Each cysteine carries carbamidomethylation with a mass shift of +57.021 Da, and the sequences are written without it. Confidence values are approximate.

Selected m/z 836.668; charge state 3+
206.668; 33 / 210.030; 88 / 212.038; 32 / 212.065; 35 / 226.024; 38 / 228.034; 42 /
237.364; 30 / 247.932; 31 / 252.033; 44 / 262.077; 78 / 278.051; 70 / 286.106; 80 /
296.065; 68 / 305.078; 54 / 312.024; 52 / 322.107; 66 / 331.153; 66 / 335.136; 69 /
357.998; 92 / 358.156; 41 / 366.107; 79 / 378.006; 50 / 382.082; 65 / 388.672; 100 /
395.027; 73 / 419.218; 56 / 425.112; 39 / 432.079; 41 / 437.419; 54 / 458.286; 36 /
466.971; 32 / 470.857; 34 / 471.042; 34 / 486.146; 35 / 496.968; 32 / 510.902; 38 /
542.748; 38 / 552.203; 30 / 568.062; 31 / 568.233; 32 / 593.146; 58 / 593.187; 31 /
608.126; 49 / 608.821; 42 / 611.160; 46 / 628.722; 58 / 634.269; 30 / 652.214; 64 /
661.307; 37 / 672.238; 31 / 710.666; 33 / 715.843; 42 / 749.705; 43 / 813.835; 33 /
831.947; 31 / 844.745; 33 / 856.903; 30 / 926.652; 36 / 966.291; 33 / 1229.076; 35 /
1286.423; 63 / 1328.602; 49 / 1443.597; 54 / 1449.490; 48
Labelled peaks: none made
Peptide call: SDDDDDGNDNEEVGNDGPTANSKK
Conf.: 50%
Competing matches: KSDDDDDGNDNEEVGNDGPTANSK, 10%; something unlisted, 40%
More than one sequence is compatible with the scan.
Measured neutral mass: 2506.982 Da

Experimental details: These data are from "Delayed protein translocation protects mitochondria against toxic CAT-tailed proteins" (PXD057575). Sample: Saccharomyces cerevisiae. Experimental condition: material: cells; treatment: GFP-Trap pull-down of NS-mtGFP; medium: SLac-Ura with 0.5% galactose; time: 20 h growth; extract: on-bead tryptic digest. Proteolysis: trypsin. Instrument of acquisition: impact II. Fragments with a clear isotope pattern were recalculated as singly charged ions.